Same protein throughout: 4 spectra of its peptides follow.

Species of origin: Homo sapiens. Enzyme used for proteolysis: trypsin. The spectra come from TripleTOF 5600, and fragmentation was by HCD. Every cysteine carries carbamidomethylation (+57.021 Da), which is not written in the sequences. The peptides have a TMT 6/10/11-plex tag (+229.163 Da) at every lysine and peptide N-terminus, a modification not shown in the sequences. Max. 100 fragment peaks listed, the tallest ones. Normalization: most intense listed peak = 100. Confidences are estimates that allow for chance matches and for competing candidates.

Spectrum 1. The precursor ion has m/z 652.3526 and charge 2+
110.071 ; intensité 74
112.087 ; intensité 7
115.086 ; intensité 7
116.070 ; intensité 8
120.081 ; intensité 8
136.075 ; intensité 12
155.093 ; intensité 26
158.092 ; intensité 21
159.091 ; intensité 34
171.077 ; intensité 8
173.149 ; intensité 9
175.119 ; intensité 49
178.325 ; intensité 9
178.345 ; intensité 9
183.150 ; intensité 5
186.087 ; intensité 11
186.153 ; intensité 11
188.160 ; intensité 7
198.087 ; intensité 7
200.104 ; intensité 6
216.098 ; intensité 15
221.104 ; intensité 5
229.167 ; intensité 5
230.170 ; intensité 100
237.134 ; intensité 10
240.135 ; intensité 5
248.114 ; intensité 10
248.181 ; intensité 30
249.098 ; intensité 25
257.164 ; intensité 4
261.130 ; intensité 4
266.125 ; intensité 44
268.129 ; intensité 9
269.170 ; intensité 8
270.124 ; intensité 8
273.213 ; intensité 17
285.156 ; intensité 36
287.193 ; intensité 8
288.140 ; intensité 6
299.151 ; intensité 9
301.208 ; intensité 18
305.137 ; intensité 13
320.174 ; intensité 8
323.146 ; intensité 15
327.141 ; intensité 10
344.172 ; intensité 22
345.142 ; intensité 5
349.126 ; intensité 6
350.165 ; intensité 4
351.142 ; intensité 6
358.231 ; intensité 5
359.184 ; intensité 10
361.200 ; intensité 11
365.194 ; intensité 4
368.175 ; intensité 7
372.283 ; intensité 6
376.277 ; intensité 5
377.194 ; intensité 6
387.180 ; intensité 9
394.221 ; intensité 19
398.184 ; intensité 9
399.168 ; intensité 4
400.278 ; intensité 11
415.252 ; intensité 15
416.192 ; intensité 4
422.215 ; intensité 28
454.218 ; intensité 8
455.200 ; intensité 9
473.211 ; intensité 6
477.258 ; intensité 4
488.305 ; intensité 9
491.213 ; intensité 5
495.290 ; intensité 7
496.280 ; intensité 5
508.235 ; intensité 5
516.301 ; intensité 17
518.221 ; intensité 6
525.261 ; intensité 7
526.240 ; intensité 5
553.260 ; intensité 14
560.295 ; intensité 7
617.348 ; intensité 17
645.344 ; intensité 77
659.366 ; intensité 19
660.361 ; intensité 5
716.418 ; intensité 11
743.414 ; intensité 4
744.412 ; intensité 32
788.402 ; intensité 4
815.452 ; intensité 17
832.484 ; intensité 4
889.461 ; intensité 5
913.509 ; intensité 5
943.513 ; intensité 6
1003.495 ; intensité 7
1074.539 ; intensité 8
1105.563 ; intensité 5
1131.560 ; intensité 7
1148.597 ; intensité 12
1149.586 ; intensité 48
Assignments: 175.119 y1, 361.200 y2, 560.295 y4, 659.366 y5, 788.402 y6, 889.461 y7, 1003.495 y8, 301.208 b1, 415.252 b2, 516.301 b3, 645.344 b4, 744.412 b5, 815.452 b6, 943.513 b7, 158.092 y1-NH3, 344.172 y2-NH3, 273.213 a1, 488.305 a3, 617.348 a4, 716.418 a5, 345.142 int NTE, 112.087 R-NH3 immonium, 159.091 W immonium, 230.170 whole tag
Hits:
1. ANTEVAQWR (prob. 0.99)

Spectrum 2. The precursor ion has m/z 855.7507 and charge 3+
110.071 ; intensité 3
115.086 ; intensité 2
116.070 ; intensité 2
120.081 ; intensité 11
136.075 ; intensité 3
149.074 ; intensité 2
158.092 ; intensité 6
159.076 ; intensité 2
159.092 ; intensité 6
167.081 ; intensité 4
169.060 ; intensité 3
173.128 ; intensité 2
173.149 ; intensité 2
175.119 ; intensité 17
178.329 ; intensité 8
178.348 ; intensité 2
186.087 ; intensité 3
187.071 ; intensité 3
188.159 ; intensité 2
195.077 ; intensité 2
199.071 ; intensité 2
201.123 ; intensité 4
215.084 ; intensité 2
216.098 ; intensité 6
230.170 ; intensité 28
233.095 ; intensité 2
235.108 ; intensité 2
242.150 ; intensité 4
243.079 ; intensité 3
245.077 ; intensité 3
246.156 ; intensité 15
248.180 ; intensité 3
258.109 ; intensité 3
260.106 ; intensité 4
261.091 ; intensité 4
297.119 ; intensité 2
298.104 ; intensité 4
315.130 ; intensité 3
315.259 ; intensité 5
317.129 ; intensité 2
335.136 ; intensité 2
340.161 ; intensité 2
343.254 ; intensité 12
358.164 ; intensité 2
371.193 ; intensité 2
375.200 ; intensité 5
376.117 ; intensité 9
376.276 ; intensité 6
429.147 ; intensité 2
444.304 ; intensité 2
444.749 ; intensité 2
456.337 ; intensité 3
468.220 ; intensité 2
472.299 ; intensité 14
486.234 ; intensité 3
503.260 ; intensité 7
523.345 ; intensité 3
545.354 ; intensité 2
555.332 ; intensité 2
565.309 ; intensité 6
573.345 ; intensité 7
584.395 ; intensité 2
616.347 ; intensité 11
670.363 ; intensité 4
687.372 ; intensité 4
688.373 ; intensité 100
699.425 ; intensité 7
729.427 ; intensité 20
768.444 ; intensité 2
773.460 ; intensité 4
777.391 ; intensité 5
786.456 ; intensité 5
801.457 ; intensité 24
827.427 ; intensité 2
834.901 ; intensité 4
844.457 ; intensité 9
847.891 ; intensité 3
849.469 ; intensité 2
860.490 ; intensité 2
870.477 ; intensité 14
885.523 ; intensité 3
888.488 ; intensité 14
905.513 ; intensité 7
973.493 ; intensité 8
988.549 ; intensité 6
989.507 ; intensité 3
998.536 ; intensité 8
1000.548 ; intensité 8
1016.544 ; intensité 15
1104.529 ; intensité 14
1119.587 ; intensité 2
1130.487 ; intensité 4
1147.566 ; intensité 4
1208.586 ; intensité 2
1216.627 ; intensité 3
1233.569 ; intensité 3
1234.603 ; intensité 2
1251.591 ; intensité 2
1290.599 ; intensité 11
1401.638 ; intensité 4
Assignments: 175.119 y1, 246.156 y2, 375.200 y3, 503.260 y4, 616.347 y5, 729.427 y6, 844.457 y7, 973.493 y8, 1104.529 y9, 1233.569 y10, 1290.599 y11, 343.254 b1, 472.299 b2, 573.345 b3, 688.373 b4, 801.457 b5, 888.488 b6, 1016.544 b7, 158.092 y1-NH3, 486.234 y4-NH3, 827.427 y7-NH3, 1401.638 y12-NH3, 555.332 b3-H2O, 670.363 b4-H2O, 870.477 b6-H2O, 998.536 b7-H2O, 315.259 a1, 444.304 a2, 545.354 a3, 773.460 a5, 860.490 a6, 988.549 a7, 159.076 int GE-CO, 169.060 int GE-H2O, 173.128 int IS-CO, 186.087 int QG, 187.071 int GE, 201.123 int IS, 216.098 int SQ, 233.095 int EM-CO, 242.150 int LQ, 243.079 int EM-H2O, 245.077 int ED, 258.109 int QE, 260.106 int QM, 261.091 int EM, 297.119 int QGE-H2O, 315.130 int QGE, 317.129 int MQG, 358.164 int EDI, 371.193 int LQE, 376.117 int MED, 230.170 whole tag
Hits:
1. LETDISQMQGEMEDILQEAR (prob. 0.99)

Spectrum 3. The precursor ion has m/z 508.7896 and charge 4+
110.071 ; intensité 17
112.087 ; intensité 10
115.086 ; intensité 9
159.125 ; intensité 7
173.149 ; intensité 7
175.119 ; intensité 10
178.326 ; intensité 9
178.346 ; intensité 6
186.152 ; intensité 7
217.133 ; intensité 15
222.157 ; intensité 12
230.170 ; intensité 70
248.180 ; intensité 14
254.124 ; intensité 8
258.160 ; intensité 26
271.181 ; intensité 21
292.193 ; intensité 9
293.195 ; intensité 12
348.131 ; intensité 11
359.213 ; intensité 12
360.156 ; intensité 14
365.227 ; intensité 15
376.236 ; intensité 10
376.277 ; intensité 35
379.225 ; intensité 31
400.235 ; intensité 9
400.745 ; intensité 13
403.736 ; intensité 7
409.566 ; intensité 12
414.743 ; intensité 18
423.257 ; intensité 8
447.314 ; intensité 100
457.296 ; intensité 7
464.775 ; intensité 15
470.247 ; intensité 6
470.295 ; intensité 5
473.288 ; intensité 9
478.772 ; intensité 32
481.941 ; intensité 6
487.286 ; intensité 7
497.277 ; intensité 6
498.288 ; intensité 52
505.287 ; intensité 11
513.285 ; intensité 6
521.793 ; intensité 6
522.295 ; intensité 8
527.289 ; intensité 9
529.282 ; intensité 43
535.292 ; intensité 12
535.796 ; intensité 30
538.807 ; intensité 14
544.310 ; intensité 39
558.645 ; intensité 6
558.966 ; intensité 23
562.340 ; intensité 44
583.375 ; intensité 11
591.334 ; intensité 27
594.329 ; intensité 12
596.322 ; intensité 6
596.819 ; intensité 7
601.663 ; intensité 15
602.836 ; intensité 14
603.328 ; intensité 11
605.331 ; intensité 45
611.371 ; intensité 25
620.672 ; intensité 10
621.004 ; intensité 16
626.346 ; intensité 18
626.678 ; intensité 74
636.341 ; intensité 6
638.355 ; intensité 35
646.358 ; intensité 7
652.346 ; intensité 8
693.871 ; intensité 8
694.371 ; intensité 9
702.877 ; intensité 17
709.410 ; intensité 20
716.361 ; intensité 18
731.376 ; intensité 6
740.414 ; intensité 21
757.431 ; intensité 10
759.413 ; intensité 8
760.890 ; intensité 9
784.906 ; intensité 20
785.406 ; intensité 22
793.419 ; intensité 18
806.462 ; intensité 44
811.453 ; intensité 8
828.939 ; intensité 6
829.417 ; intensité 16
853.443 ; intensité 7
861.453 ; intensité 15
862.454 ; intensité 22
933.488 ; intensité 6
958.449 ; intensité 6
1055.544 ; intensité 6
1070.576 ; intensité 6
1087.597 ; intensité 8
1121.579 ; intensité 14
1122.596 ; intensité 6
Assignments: 376.277 y1, 447.314 y2, 562.340 y3, 709.410 y4, 806.462 y5, 403.736 y5(2+), 538.807 y7(2+), 602.836 y8(2+), 638.355 y9(2+), 702.877 y10(2+), 759.413 y11(2+), 558.645 y12(3+), 359.213 b1, 258.160 b2(2+), 379.225 b4(2+), 414.743 b5(2+), 478.772 b6(2+), 1070.576 b7, 535.796 b7(2+), 409.566 b8(3+), 793.419 b11(2+), 529.282 b11(3+), 828.939 b12(2+), 594.329 y8-NH3(2+), 693.871 y10-H2O(2+), 498.288 b2-NH3, 611.371 b3-NH3, 740.414 b4-NH3, 811.453 b5-NH3, 605.331 b8-NH3(2+), 784.906 b11-NH3(2+), 360.156 int PFD, 470.247 int AQNR, 112.087 R-NH3 immonium, 230.170 whole tag, 694.371 y10-H2O(2+) M+1, 785.406 b11-NH3(2+) M+1
Hits:
1. ERIEAQNRPFDAK (prob. 0.99)

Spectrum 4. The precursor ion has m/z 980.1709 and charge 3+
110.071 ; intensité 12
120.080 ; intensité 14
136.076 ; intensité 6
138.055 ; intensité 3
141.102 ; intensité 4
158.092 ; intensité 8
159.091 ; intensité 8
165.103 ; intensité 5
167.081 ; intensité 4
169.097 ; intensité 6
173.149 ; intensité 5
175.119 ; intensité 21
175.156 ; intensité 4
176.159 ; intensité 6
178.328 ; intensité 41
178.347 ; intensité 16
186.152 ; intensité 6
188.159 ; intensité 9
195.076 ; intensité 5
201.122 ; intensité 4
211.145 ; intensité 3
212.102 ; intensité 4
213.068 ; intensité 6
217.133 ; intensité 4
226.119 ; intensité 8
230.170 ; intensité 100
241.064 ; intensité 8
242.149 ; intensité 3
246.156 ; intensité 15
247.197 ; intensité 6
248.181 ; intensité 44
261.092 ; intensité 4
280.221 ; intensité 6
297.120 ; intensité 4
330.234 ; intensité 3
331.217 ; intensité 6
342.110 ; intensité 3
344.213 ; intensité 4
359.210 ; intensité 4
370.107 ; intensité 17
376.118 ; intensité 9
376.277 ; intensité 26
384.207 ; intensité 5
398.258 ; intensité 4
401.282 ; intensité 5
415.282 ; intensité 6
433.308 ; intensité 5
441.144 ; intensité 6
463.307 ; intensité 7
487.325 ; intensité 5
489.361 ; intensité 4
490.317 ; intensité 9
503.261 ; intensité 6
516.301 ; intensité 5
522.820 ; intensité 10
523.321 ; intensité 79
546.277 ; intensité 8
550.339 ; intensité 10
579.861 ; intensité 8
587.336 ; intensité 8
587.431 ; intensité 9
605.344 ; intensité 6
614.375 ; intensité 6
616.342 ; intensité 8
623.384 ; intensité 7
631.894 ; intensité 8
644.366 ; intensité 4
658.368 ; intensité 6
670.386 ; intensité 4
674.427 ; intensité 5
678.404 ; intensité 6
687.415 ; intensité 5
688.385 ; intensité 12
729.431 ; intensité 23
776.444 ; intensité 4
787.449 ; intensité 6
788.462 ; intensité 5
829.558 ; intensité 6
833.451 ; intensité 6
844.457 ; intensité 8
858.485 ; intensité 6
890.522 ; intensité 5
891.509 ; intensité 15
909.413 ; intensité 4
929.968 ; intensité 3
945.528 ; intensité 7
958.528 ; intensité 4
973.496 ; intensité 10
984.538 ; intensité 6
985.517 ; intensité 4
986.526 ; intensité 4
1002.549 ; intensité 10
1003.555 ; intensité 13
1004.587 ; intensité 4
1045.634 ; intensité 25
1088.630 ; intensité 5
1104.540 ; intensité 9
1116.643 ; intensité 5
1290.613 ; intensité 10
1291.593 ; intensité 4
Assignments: 175.119 y1, 246.156 y2, 503.261 y4, 616.342 y5, 729.431 y6, 844.457 y7, 973.496 y8, 1104.540 y9, 1290.613 y11, 587.431 b1, 829.558 b3, 415.282 b3(2+), 1045.634 b5, 523.321 b5(2+), 579.861 b6(2+), 623.384 b7(2+), 687.415 b8(2+), 158.092 y1-NH3, 614.375 b7-H2O(2+), 678.404 b8-H2O(2+), 376.118 int MED, 230.170 whole tag
Hits:
1. KLETDISQM(+15.99)QGEMEDILQEAR (prob. 0.99)

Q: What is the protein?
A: Myosin-2 (MYH2, Q9UKX2).